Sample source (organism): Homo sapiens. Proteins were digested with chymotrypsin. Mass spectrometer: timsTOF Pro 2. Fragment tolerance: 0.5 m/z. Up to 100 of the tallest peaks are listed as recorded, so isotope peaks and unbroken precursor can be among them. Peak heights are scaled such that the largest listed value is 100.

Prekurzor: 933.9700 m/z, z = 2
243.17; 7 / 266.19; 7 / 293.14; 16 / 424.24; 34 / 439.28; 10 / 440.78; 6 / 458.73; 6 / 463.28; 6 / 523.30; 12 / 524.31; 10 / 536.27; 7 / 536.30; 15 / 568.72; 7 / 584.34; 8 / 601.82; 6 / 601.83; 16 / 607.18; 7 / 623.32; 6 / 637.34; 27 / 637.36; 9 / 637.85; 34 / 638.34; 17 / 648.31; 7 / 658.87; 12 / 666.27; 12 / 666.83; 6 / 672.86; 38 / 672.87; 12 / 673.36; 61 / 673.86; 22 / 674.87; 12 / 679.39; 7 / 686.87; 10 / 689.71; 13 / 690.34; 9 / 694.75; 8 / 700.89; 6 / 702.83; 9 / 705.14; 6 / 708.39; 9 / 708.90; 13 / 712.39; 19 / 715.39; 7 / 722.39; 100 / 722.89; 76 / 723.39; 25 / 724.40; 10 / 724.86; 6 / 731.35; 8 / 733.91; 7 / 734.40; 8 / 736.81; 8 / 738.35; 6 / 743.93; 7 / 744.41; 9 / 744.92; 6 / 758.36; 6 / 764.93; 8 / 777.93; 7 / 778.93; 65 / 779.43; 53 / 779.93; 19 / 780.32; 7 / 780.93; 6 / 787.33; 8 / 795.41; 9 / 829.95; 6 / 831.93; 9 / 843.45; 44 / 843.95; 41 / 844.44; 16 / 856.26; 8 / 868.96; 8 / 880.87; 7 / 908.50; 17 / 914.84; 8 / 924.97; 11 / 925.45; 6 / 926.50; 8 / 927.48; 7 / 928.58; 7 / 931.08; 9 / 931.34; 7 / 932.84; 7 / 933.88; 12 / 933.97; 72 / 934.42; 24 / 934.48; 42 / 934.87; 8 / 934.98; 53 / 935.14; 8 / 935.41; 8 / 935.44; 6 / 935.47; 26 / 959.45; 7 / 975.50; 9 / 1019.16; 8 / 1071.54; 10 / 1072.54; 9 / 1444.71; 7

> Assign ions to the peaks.
424.24 = y3, 523.30 = y4, 959.45 = y8, 584.34 = b6, 712.39 = b8, 908.50 = b10, 1071.54 = b11, 536.30 = b11^2, 601.83 = b12^2, 637.34 = b13^2, 672.86 = b14^2, 722.39 = b15^2, 778.93 = b16^2, 843.45 = b17^2, 293.14 = y2-18, 439.28 = b4-17, 623.32 = b7-18, 924.97 = precursor-18^2, 1072.54 = b11 iso1

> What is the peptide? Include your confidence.
AERVGAGAPVYMAAVLEY
Posterior probability: 0.99

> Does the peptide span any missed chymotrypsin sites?
2 skipped, after Y11 and L16.

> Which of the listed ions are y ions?
y3, y4 and y8.

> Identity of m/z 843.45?
m/z 843.45 is b17^2: the first 17 residues (AERVGAGAPVYMAAVLE), charge 2+.

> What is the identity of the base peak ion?
m/z 722.39 corresponds to b15^2, i.e. the first 15 residues (AERVGAGAPVYMAAV), charge 2+.